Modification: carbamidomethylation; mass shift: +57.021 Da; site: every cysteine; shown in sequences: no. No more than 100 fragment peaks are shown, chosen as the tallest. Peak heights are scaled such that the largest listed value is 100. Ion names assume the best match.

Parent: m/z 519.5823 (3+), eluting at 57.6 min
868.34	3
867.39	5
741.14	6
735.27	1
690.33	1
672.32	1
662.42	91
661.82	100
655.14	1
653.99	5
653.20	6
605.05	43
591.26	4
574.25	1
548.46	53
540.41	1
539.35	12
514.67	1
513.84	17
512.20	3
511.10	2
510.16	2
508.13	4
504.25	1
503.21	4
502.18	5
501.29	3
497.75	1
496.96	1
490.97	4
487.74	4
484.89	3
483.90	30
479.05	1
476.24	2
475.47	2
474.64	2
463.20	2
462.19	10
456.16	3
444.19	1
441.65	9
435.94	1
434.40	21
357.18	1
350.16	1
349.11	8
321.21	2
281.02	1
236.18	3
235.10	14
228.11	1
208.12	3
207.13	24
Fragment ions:
- 867.39: y7
- 434.40: y7²⁺
- 483.90: y8²⁺
- 548.46: y9²⁺
- 605.05: y10²⁺
- 661.82: y11²⁺
- 441.65: y11³⁺
- 235.10: b2
- 349.11: b3
- 462.19: b4
- 591.26: b5
- 690.33: b6
- 501.29: b9²⁺
- 207.13: a2
- 539.35: y9-H2O²⁺ or y4-NH3
- 513.84: precursor-H2O³⁺
- 350.16: b3 13C
- 463.20: b4 13C
- 868.34: y7 13C
Candidates, best first: {"SFNLEVPVDDHER": "confident"}
Modifications: none | Intensity explained: 68% | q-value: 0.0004 | Source protein: Phosphate acetyltransferase (pta, P0A9M8) | Residues: 345-357 | Organism: Escherichia coli | Neutral mass: 1555.725 Da | Cleavage: one end was not made by the enzyme

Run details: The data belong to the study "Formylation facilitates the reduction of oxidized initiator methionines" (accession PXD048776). The specimen is from Escherichia coli. Recorded for this sample: method: C18 nanoLC, Orbitrap Fusion Lumos, positive mode, DDA CID. Peptides were generated by digestion with trypsin. The method of fragmentation was CID. The fragment scans are low resolution (about ±0.5 m/z).